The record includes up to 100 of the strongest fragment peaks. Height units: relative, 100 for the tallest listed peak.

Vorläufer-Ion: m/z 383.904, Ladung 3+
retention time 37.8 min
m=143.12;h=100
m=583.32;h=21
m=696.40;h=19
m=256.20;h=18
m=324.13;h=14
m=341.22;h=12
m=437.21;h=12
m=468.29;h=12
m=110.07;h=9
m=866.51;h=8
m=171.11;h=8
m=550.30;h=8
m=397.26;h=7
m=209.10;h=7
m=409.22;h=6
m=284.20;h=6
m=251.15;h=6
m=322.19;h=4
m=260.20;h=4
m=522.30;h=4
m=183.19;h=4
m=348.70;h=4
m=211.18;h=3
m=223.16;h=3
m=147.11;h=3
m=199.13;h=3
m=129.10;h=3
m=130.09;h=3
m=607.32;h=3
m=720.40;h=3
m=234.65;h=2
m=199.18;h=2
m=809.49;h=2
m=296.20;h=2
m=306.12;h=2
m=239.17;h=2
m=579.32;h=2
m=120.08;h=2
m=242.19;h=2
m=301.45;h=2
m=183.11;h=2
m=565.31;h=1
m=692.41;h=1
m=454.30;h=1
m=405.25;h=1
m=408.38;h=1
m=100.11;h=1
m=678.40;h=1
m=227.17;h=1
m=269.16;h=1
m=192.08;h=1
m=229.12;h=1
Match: [+57.0215]-ILGLLDAHLK, probability 90%
Molecular formula: C53H92N14O14
Theoretical neutral mass: 1148.6917 Da
Backbone bonds with an ion: 9 of 9
Precursor neutral mass: 1148.690 Da
Order not shown by the fragments: none
What each peak is: 147.11 = y1, 260.20 = y2, 397.26 = y3, 199.13 = y3^2+, 468.29 = y4, 234.65 = y4^2+, 583.32 = y5, 696.40 = y6, 348.70 = y6^2+, 809.49 = y7, 405.25 = y7^2+, 866.51 = y8, 171.11 = b1, 284.20 = b2, 341.22 = b3, 454.30 = b4, 129.10 = y1-18, 130.09 = y1-17, 242.19 = y2-18, 565.31 = y5-18, 678.40 = y6-18, 143.12 = a1, 256.20 = a2, 199.18 = int(LL-28), 209.10 = int(AH), 223.16 = int(HL-28), 227.17 = int(LL), 229.12 = int(LD), 251.15 = int(HL), 322.19 = int(AHL), 324.13 = int(DAH), 437.21 = int(LDAH), 110.07 = imm(H)

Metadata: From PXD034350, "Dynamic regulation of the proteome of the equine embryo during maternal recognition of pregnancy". The material is from Equus caballus. Sample details: material: embryo (conceptus). The proteins had been digested by trypsin. Precursors were fragmented using HCD; instrument: Q Exactive HF.